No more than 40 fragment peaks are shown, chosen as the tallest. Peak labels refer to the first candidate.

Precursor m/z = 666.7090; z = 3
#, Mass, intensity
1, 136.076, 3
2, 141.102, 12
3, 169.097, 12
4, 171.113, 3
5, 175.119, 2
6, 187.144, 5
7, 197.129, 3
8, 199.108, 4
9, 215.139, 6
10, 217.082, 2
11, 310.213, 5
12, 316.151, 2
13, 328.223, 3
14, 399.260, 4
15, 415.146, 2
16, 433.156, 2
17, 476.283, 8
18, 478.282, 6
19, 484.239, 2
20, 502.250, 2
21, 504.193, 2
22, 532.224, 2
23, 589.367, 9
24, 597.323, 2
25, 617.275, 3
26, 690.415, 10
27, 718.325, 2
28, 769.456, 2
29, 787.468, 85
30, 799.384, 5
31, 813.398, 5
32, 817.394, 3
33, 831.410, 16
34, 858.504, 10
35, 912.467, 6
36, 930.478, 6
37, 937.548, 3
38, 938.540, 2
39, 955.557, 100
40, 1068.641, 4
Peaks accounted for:
mz,ion
141.10,int PA-CO
169.10,int PA
171.11,int PT-CO
175.12,y1
187.14,a2
197.13,b2-H2O
199.11,int PT
215.14,b2
217.08,int SE
310.21,b3-H2O
316.15,int TDV
328.22,b3
399.26,b4
433.16,int SETD
476.28,y4
478.28,y9++
589.37,y5
597.32,b6-H2O
690.42,y6
769.46,y7-H2O
787.47,y7
813.40,b8-H2O
831.41,b8
858.50,y8
912.47,b9-H2O
930.48,b9
937.55,y9-H2O
938.54,y9-NH3
955.56,y9
1068.64,y10
Potential peptides:
1. ITLASETDVLPAPTITISR - 0.99
Modifications: none; Elemental formula: C88H152N22O30; Calculated monoisotopic mass: 1997.1045 Da; Explained intensity: 93%; Bonds covered: 12 of 18; Residues whose order the peaks leave open: I1-T2, S5-D8, T16-S18

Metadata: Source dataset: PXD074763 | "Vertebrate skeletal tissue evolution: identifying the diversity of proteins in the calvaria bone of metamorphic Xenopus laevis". Origin (species): Xenopus laevis. Sample details: material: calvaria bone (frontoparietal); time: stage NF60 (metamorphic tadpole). Protein digestion was performed with trypsin. MS used: Q Exactive HF-X. Processing: isotope clusters collapsed and converted to charge 1; other peaks left as measured.